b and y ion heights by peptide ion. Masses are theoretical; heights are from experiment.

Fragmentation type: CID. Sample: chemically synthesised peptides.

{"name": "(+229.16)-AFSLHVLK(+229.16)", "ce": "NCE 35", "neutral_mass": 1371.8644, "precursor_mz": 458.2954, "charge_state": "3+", "mz_array": [363.247,376.276,393.229,442.763,489.360,499.305,535.308,588.428,648.392,785.451], "intensity_array": [110,170,999,210,559,90,20,320,350,30], "ion": ["y4++","y1","b5++","b6++","y2","b7++","b3","y3","b4","b5"]}

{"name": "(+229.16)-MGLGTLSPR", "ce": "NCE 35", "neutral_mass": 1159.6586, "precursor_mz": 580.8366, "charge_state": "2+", "mz_array": [175.119,272.172,359.204,361.211,400.735,418.232,472.288,531.316,573.336,588.338,630.357,689.385,743.441,800.462,802.469,889.501,986.554], "intensity_array": [60,140,90,270,10,270,100,350,130,140,420,500,150,889,519,999,150], "ion": ["y1","y2","y3","b1","y8++","b2","y4","b3","y5","b4","y6","b5","y7","y8","b6","b7","b8"]}

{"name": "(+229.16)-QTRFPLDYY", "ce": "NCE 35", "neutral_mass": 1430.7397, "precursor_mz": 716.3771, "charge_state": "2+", "mz_array": [358.229,486.795,544.309,573.255,615.378,625.840,670.308,762.446,817.377,1074.526,1087.610], "intensity_array": [10,20,999,10,20,110,20,10,10,20,20], "ion": ["b1","b6++","b7++","y4","b3","b8++","y5","b4","y6","y8","b7"]}

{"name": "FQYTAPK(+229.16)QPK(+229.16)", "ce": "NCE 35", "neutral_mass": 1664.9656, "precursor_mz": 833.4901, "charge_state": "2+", "mz_array": [276.134,376.276,439.198,473.328,528.352,540.245,563.871,601.387,611.282,614.395,695.927,958.645,1055.698,1065.593,1126.735,1193.652,1227.782,1390.846], "intensity_array": [90,200,80,599,999,20,460,50,60,440,120,40,609,120,140,180,50,10], "ion": ["b2","y1","b3","y2","y5++","b4","y6++","y3","b5","y7++","y8++","y4","y5","b7","y6","b8","y7","y8"]}

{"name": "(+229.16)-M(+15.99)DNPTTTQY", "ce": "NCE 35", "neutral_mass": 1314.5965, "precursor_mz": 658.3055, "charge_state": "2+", "mz_array": [310.140,377.206,411.187,492.233,512.235,606.275,613.283,703.328,710.336,804.376,824.378,905.424,1006.471,1134.530], "intensity_array": [160,30,310,20,180,420,20,10,300,310,10,999,410,20], "ion": ["y2","b1","y3","b2","y4","b3","y5","b4","y6","b5","y7","b6","b7","b8"]}

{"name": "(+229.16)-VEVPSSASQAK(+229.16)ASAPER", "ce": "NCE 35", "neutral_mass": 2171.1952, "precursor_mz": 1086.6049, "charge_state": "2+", "mz_array": [329.239,401.214,458.281,472.251,529.811,557.350,559.283,630.321,654.402,716.391,741.434,759.907,771.948,807.467,808.434,828.466,850.983,857.968,886.501,899.504,922.489,935.028,986.536,987.578,999.549,1058.616,1114.594,1185.631,1186.674,1273.706,1344.743,1431.775,1518.807,1542.889,1613.926,1615.860,1700.958,1714.929,1771.995,1843.971,1998.091], "intensity_array": [60,40,470,40,90,340,40,70,20,10,30,10,20,30,290,30,40,210,60,60,90,30,100,120,90,80,20,40,50,110,60,50,50,80,70,999,40,130,70,160,100], "ion": ["b1","y3","b2","y4","y8++","b3","y5","y6","b4","y12++","b5","y13++","b11++","b12++","y14++","b6","b13++","y15++","b14++","b7","y16++","b15++","b8","y7","b16++","y8","b9","b10","y9","y10","y11","y12","y13","b11","b12","y14","b13","y15","b14","y16","b16"]}

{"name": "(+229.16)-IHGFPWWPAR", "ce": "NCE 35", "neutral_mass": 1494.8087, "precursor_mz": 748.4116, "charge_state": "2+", "mz_array": [343.254,358.187,480.313,484.271,529.288,537.335,577.311,625.837,661.356,684.403,715.367,781.456,812.420,959.489,967.535,1016.510,1153.615,1321.704], "intensity_array": [559,10,190,20,100,140,230,40,120,609,170,30,529,110,120,480,999,90], "ion": ["b1","y5++","b2","b6++","y4","b3","b7++","b8++","b9++","b4","y5","b5","y6","y7","b6","y8","b7","b9"]}

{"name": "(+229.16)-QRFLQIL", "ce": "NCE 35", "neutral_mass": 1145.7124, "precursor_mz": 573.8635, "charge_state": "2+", "mz_array": [245.186,358.229,373.245,387.745,451.774,486.329,508.316,514.330,633.397,661.398,774.482,789.498,902.541,1015.625], "intensity_array": [40,40,60,80,999,30,989,110,10,20,70,50,240,30], "ion": ["y2","b1","y3","b4++","b5++","y4","b6++","b2","y5","b3","b4","y6","b5","b6"]}

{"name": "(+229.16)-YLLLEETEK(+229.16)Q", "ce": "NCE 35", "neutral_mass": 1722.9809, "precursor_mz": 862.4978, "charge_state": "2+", "mz_array": [393.234,504.334,506.318,619.402,633.377,732.486,734.425,789.463,990.571,992.510,1091.619,1105.594,1218.678,1220.661,1331.762], "intensity_array": [224,184,408,438,102,377,265,999,194,377,61,347,235,143,153], "ion": ["b1","y2","b2","b3","y3","b4","y4","b9++","b6","y6","b7","y7","y8","b8","y9"]}

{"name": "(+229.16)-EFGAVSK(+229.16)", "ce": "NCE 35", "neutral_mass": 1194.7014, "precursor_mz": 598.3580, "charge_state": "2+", "mz_array": [359.213,376.276,463.308,506.281,562.376,563.303,633.413,634.340,690.435,733.408,820.440,837.503], "intensity_array": [659,260,609,390,410,300,190,509,659,470,210,999], "ion": ["b1","y1","y2","b2","y3","b3","y4","b4","y5","b5","b6","y6"]}